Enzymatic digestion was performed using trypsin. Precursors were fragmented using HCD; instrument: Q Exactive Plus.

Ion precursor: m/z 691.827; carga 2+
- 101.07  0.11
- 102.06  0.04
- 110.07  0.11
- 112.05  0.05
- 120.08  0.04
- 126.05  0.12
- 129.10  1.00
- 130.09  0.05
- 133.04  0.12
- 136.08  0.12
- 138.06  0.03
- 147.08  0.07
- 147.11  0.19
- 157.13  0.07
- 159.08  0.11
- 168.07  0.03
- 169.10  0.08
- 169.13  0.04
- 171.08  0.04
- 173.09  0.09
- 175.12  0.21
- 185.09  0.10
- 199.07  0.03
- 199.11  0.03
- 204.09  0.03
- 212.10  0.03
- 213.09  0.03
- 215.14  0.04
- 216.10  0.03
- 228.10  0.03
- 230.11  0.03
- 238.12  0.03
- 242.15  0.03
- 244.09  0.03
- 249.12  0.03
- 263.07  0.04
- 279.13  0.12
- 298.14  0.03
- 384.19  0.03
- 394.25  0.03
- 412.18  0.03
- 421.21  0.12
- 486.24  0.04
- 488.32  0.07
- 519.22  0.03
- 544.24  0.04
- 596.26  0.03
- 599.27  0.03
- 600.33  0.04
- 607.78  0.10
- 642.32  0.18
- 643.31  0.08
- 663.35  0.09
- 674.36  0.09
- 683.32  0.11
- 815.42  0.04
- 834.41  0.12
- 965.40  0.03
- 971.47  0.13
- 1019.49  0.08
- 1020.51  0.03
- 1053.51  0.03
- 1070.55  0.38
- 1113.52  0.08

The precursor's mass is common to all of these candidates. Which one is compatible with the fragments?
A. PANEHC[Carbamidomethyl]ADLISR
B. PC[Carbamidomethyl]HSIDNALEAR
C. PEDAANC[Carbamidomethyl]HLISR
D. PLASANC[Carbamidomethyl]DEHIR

A. Number of matched b and y ions: 9 for A, 2 for B, 3 for C and 2 for D.

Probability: 0.99
Identified fragments:
m/z 102.06: Imm-E
m/z 110.07: Imm-H
m/z 133.04: Imm-C(cam)
m/z 169.10: b2+
m/z 175.12: y1+
m/z 384.19: a4+
m/z 412.18: b4+
m/z 486.24: y8++
m/z 488.32: y4+
m/z 596.26: b11-NH3++
m/z 599.27: y10-NH3++
m/z 607.78: y10++
m/z 643.31: y11++
m/z 683.32: p-NH3++
m/z 834.41: y7+
m/z 971.47: y8+